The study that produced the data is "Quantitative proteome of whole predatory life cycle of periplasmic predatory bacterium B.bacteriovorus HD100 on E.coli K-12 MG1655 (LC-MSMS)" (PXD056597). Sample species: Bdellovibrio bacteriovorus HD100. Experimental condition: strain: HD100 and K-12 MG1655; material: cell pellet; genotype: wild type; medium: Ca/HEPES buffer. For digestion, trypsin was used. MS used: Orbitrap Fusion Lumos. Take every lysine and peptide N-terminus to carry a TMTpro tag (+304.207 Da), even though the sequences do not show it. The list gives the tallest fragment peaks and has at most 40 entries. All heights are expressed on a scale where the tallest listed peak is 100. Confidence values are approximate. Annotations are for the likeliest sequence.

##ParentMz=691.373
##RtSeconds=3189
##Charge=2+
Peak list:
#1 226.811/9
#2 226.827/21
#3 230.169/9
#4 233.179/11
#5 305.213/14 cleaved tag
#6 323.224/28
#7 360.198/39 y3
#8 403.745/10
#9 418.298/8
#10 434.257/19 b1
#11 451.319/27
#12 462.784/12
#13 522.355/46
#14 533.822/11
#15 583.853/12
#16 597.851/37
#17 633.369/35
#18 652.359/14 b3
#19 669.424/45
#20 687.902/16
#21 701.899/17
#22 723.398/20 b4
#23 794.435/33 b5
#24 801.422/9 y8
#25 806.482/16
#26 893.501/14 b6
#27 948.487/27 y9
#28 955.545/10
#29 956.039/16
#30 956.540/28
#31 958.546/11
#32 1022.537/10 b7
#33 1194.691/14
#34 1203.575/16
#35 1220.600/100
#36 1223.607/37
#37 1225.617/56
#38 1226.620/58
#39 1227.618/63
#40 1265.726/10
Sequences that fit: {"EFAAAVEGQR": "99%"}
PTMs: only the fixed ones
Formula: C54[13C]7H97N15[15N]2O19
Theoretical neutral mass: 1380.7322 Da
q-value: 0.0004
Source protein: Uncharacterized protein (Bd2687, Q6MJT1)
Stretches of unproven order: G8-R10